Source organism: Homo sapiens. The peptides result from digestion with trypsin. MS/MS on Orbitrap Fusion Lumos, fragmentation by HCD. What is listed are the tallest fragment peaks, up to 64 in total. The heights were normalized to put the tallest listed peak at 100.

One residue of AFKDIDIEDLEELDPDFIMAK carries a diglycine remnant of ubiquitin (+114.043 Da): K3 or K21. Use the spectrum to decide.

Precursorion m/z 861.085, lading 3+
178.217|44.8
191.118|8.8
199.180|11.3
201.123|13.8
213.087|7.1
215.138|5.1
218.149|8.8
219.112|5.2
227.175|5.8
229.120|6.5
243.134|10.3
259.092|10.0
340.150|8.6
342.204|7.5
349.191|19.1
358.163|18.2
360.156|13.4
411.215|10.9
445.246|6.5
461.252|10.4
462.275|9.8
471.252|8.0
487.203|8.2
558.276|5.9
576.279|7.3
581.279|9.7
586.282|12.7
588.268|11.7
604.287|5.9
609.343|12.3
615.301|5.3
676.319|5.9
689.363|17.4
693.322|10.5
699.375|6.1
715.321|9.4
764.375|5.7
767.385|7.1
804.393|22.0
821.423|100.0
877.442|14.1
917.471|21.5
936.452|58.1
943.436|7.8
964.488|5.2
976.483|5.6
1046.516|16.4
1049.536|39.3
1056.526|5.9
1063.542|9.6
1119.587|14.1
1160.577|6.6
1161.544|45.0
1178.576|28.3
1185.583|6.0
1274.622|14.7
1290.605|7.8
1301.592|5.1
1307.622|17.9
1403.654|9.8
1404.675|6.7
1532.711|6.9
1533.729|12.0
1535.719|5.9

Localized to K3: AFK[+114.0429]DIDIEDLEELDPDFIMAK. The observation of y7 at 821.423, y8 at 936.452 and b9 at 1161.544 is consistent with K3 and inconsistent with K21.

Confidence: near certain, 99%
Peak identities:
- 191.118: a2
- 201.123: y2-NH3
- 213.087: int DP
- 215.138: int IE-CO
- 218.149: y2
- 219.112: b2
- 229.120: int DI
- 243.134: int IE
- 259.092: int EE
- 340.150: int DIE-H2O
- 342.204: int IDI
- 349.191: y3
- 358.163: int DIE
- 360.156: int PDF
- 411.215: y7++
- 445.246: y4-NH3
- 461.252: b3
- 462.275: y4
- 487.203: int EDLE
- 576.279: b4
- 581.279: b9++
- 586.282: int K[+114.0429]DID
- 609.343: y5
- 689.363: b5
- 804.393: b6
- 821.423: y7
- 917.471: b7
- 936.452: y8
- 1046.516: b8
- 1049.536: y9
- 1160.577: y10-H2O
- 1161.544: b9
- 1178.576: y10
- 1274.622: b10
- 1290.605: y11-NH3
- 1307.622: y11
- 1403.654: b11
- 1532.711: b12
- 1535.719: y13